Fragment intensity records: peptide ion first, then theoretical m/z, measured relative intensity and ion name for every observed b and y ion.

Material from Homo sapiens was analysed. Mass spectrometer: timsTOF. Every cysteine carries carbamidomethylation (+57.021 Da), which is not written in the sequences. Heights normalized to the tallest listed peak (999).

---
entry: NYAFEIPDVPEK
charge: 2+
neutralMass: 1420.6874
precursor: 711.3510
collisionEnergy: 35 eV
masses: [926.48,278.11,472.28,349.15,1144.59,797.44,1073.55,587.30,684.36,373.21,625.26]
heights: [999,733,688,548,533,511,488,451,377,340,318]
ion: ["y8","b2","y4","b3","y10","y7","y9","y5","y6","y3","b5"]

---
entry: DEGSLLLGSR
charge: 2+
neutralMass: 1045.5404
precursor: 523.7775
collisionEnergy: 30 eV
masses: [802.48,545.34,319.17,432.26,658.42,389.13,745.46]
heights: [999,910,845,804,650,617,325]
ion: ["y8","y5","y3","y4","y6","b4","y7"]

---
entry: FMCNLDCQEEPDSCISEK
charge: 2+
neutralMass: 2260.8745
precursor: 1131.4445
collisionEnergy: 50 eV
masses: [935.41,439.15,363.19,941.33,276.16,1198.43,1064.46,781.30,553.19,723.33,1321.56,1596.62,279.12,636.30,476.27,1481.59,1193.50,666.27,838.36,1539.55,1327.48]
heights: [999,755,492,381,324,294,286,282,278,278,271,255,240,214,210,210,191,172,149,133,34]
ion: ["y8","b3","y3","b7","y2","b9","y9","b6","b4","y6","y11","y13","b2","y5","y4","y12","y10","b5","y7","b12","b10"]

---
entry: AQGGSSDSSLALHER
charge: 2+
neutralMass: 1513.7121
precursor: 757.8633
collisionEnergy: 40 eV
masses: [912.49,441.22,1074.51,200.10,890.39,625.34,1201.58,304.16,777.30,257.12,401.18,603.24,1114.55,1027.52,554.30,690.27,1315.62,825.46,738.43,1258.60]
heights: [999,589,550,522,522,443,438,427,404,387,354,337,314,309,292,292,275,241,112,101]
ion: ["y8","y3","b12","b2","b10","y5","y11","y2","b9","b3","b5","b7","y10","y9","y4","b8","y13","y7","y6","y12"]

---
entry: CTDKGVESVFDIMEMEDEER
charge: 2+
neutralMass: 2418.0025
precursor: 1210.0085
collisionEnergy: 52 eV
masses: [1238.54,548.23,661.30,304.16,505.21,937.36,562.23,433.20,976.44,377.11,790.34,1296.51,808.31,1068.40]
heights: [999,791,749,739,739,656,635,593,531,468,458,406,375,239]
ion: ["b11","y4","b6","y2","b4","y7","b5","y3","b9","b3","b7","y10","y6","y8"]

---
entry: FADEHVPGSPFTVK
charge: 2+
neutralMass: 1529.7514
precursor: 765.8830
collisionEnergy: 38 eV
masses: [699.31,600.24,334.14,931.52,832.46,591.35,347.23,1037.47,463.18,796.36,853.38,735.40]
heights: [999,559,440,440,423,371,282,184,149,149,107,98]
ion: ["b6","b5","b3","y9","y8","y5","y3","b10","b4","b7","b8","y7"]

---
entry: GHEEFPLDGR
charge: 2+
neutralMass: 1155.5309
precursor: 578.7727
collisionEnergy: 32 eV
masses: [557.30,962.46,453.17,833.42,704.37,324.13,925.41,460.25,195.09,232.14,347.17,697.29,600.24,810.38]
heights: [999,965,729,645,554,543,388,334,280,277,243,169,152,138]
ion: ["y5","y8","b4","y7","y6","b3","b8","y4","b2","y2","y3","b6","b5","b7"]

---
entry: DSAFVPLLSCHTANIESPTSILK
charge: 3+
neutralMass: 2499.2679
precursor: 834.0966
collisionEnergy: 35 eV
masses: [829.41,1040.56,421.17,1193.13,991.02,520.24,274.10,1101.61,874.49]
heights: [999,881,754,725,715,705,617,490,108]
ion: ["y15++","y19++","b4","y22++","y18++","b5","b3","y10","y8"]